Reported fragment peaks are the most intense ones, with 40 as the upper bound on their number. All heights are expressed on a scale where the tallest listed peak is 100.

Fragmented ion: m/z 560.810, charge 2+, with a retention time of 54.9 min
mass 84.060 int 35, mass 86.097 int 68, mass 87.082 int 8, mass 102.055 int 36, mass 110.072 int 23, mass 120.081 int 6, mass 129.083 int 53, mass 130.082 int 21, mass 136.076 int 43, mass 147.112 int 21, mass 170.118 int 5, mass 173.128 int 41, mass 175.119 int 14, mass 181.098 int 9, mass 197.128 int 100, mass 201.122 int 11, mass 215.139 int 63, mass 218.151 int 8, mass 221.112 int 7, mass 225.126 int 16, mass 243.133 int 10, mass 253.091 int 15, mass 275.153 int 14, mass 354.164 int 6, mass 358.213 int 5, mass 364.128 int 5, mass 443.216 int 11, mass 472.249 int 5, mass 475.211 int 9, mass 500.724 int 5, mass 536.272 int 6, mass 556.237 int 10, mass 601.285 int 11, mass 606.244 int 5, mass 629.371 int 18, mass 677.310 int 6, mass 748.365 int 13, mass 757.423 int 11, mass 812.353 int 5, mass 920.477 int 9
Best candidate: SLYQNLQVR, 0.99
Molecular formula: C49H81N15O15; Explained intensity: 29%; From protein: DNA polymerase III PolC-type (polC, Q04MH6); Residues: 110-118
Fragment ions: y(1) +R = 175.119 | y(5) = 629.371 | y(6) +Q = 757.423 | y(7) +Y = 920.477 | b(2) +SL = 201.122 | b(4)-NH3 = 475.211 | a(2) = 173.128 | imm L/I = 86.097 | imm Y = 136.076

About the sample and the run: Organisms in this study: Streptococcus pneumoniae TIGR4 and Streptococcus pneumoniae D39. Sample details: strain: TIGR4; genotype: wild type; material: cell lysate; extract: size-exclusion fractions 4-5, >10 kDa, SDS-PAGE band. Proteolytic enzyme: trypsin. Note that the instrument was Q Exactive HF.